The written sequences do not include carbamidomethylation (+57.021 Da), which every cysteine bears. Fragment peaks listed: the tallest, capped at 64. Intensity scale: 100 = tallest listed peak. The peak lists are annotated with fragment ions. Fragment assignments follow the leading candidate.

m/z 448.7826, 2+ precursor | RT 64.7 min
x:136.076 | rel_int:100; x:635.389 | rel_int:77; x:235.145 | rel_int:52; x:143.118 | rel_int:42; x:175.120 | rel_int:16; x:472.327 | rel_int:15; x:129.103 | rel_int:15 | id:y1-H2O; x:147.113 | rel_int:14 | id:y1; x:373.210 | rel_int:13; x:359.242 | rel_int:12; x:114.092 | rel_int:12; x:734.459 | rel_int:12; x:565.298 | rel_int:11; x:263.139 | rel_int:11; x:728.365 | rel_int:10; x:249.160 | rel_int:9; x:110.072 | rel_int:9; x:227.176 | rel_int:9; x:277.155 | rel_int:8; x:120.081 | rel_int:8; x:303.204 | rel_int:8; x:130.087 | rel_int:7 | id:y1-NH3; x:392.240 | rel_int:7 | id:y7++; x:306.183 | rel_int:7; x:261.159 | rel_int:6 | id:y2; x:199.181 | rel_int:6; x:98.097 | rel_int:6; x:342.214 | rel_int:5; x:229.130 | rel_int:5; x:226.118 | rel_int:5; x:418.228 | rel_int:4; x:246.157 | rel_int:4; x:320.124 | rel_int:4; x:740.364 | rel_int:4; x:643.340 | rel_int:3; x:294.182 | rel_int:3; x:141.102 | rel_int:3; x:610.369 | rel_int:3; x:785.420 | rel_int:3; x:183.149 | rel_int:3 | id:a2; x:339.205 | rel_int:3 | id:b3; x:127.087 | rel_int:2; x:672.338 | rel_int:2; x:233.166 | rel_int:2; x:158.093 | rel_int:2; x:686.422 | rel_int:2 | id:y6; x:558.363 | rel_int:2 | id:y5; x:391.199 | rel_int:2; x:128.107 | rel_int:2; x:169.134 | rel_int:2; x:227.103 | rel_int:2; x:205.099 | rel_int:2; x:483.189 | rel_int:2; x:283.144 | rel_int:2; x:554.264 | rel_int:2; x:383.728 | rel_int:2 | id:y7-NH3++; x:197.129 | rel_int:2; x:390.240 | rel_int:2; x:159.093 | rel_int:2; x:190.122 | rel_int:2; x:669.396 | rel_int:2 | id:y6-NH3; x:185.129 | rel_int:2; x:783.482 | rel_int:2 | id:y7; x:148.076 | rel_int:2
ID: LPQLLANK
Conf.: good
Modified residues: none | Chemical formula: C41H73N11O11 | Calculated mass: 895.5491 Da | Precursor error: +1.7 ppm | Intensity explained: 11% | Protein: Vacuolar protein sorting-associated protein 33A (A0A8R2M2E9) | Residues: 347-354 | Species: Bombyx mori | Precursor neutral mass: 895.551 Da | Order taken from the database: L4-A6
Another precursor seems to contribute: YVYIIAR/2 at m/z 449.26, with y1 175.120, y2 246.157, b2 263.139, y3 359.242, y4 472.327, y5 635.389, y6 734.459

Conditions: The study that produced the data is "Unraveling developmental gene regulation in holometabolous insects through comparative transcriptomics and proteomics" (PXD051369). In terms of species, the sample is from Bombyx mori. Experimental condition: material: whole animal; time: pupa, day 3 post-pupation; stage: pupa. The digesting enzyme was trypsin. MS instrument: Orbitrap Exploris 480 | fragmentation: HCD.